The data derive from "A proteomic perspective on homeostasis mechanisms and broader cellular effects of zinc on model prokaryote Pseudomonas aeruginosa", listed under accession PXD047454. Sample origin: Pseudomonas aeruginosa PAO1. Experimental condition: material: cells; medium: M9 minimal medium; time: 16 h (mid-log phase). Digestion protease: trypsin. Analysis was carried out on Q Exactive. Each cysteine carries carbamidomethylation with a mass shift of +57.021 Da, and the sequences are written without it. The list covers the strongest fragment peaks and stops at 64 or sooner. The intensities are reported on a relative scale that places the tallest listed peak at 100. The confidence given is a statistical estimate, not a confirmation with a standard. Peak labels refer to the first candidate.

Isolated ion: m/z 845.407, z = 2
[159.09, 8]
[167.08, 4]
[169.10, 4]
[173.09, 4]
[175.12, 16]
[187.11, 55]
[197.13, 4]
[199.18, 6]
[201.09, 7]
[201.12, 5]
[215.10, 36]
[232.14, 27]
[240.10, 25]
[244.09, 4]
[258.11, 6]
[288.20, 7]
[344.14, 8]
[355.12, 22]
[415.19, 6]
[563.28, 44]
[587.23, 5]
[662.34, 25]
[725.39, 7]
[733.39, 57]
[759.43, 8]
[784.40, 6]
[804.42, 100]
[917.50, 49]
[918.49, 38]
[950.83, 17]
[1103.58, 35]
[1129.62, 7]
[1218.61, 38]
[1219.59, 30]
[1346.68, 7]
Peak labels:
159.09	Imm-W
175.12	y1
187.11	a2
201.12	int. VT
215.10	b2
232.14	y2
240.10	int. EQ-H2O
244.09	int. QD
258.11	int. EQ
344.14	b3
563.28	y5
587.23	b5
662.34	y6
733.39	y7
804.42	y8
917.50	y9
1103.58	y10
1218.61	y11
Match: DVEQDWLAAVTTEGR
Confidence: 99%
Other possibilities: none found
Modifications: none
Theoretical neutral mass: 1688.8006 Da
Cleavages seen: 11 of 14
Protein match: DNA topoisomerase 4 subunit A (parC, Q9HUK1)
Protein positions: 645-659
Species: Pseudomonas aeruginosa
Observed mass: 1688.799 Da